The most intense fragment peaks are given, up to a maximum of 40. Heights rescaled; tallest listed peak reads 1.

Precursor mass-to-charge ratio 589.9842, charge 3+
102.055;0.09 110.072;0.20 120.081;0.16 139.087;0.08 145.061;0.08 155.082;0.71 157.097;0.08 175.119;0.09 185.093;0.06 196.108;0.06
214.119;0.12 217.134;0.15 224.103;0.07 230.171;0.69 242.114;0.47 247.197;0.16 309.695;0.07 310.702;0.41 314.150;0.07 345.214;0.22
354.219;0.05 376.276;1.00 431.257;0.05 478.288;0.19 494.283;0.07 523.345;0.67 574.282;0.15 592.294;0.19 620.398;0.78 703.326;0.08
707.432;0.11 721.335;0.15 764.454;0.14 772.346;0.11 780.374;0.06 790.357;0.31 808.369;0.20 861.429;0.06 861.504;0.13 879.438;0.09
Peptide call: [TMT6plex]-W[Trp->Kynurenin]GDESVPGSPFK[TMT6plex]
Confidence: fairly high, 85%
Modified residues: a TMT 6/10/11-plex tag on the N-terminus, oxidation to kynurenine on W1 and a TMT 6/10/11-plex tag on K12; Molecular formula: C75[13C]8H124N16[15N]2O24; Monoisotopic mass: 1766.9245 Da; Explained intensity: 82%; Backbone bonds with an ion: 9 of 11; Protein: Filamin-C (Flnc, Q8VHX6); Location: 2711-2722; Protein's organism: Mus musculus
Annotated peaks: 102.055 immonium E; 120.081 immonium F; 145.061 internal GS; 155.082 internal PG; 157.097 internal SP-CO; 185.093 internal SP; 224.103 internal PGS-H2O; 230.171 tag ion; 242.114 internal PGS; 310.702 y3^2; 345.214 y4-H2O^2; 354.219 y4^2; 376.276 y1; 431.257 y6^2; 523.345 y2; 574.282 b3-H2O; 592.294 b3; 620.398 y3; 703.326 b4-H2O; 707.432 y4; 721.335 b4; 764.454 y5; 780.374 a5; 790.357 b5-H2O; 808.369 b5; 861.504 y6

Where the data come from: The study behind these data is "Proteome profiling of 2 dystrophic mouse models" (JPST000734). Species of origin: Mus musculus. Conditions of this sample: strain: C57BL/6 background; material: tibialis anterior muscle; health: mixed: healthy and Duchenne muscular dystrophy models; multiplexed genotypes: wild type, mdx, mdx52 (3 mice each); fraction: IEF fraction 36. The protein sample was treated with trypsin for digestion. Fragmentation by HCD; spectra measured on Q Exactive.